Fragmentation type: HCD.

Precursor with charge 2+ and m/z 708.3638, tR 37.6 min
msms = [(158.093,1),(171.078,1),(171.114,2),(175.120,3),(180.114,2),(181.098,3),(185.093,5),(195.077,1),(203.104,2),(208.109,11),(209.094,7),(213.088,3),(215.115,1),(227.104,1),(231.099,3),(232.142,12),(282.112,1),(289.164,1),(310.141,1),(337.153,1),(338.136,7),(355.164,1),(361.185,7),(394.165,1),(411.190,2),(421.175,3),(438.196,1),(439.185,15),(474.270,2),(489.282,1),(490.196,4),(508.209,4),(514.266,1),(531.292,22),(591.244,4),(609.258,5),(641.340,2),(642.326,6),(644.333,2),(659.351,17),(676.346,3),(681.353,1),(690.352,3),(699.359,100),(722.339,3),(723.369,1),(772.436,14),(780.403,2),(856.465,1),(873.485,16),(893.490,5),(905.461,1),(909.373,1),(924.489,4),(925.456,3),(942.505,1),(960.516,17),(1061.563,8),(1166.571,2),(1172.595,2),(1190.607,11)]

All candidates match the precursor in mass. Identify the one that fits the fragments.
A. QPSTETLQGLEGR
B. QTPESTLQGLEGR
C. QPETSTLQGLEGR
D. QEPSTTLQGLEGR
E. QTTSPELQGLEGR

Answer: C

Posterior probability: 99%
Annotation:
y1: 175.120
y2: 232.142
y3: 361.185
y4: 474.270
y5: 531.292
y6: 659.351
y7: 772.436
y8: 873.485
y9: 960.516
y10: 1061.563
y11: 1190.607
y12^2+: 644.333
b3: 355.164
y1-NH3: 158.093
y2-NH3: 215.115
y5-NH3: 514.266
y6-H2O: 641.340
y6-NH3: 642.326
y8-NH3: 856.465
y9-H2O: 942.505
y11-H2O: 1172.595
b2-H2O: 208.109
b2-NH3: 209.094
b3-H2O: 337.153
b3-NH3: 338.136
b4-NH3: 439.185
b11-H2O: 1166.571
precursor-H2O^2+: 699.359
GL internal: 171.114
ET-CO internal: 203.104
ET-H2O internal: 213.088
PE internal: 227.104
ET internal: 231.099